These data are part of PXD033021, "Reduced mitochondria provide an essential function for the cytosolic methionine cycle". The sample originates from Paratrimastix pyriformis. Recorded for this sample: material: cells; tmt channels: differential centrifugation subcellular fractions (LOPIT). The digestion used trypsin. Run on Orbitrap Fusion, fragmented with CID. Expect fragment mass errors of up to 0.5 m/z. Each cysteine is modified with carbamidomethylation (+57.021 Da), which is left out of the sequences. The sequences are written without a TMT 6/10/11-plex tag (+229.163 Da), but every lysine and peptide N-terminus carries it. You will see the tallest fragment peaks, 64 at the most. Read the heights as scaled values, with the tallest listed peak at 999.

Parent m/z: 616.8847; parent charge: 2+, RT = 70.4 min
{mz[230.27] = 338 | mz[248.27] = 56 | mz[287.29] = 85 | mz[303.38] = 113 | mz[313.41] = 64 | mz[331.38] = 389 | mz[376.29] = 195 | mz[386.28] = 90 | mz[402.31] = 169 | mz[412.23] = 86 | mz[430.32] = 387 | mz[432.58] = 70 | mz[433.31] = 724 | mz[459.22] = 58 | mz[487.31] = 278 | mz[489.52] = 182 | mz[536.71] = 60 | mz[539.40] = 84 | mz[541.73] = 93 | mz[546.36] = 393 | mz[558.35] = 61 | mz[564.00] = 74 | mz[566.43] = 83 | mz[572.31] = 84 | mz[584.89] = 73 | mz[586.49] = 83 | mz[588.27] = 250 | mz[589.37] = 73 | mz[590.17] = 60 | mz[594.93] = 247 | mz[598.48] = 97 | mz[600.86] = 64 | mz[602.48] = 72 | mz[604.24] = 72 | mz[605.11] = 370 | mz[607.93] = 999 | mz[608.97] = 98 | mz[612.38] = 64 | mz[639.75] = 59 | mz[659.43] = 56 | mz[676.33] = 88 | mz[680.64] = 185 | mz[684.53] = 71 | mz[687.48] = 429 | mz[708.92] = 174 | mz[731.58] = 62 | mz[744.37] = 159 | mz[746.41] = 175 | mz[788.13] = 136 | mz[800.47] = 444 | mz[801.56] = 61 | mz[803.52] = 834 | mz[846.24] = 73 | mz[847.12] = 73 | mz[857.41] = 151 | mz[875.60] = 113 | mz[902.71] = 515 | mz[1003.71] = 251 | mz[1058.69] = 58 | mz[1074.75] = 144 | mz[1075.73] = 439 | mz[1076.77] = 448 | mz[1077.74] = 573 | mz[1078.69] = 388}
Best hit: SLQEIGK
Match confidence: strong
PTMs: only the fixed ones
Monoisotopic mass: 1231.7542 Da
Intensity explained: 38%
Cleavages seen: 5 of 6
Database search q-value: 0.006
From protein: Uncharacterized protein (PAPYR_7483, A0ABQ8UD57)
Organism: Paratrimastix pyriformis
Residues whose order the peaks leave open: S1-L2
Peak annotations:
376.29 → y1
402.31 → a2
412.23 → b2-H2O
430.32 → b2
433.31 → y2
546.36 → y3
558.35 → b3
607.93 → parent-H2O++
659.43 → a4
687.48 → b4
800.47 → b5
801.56 → b5 13C
803.52 → y5
857.41 → b6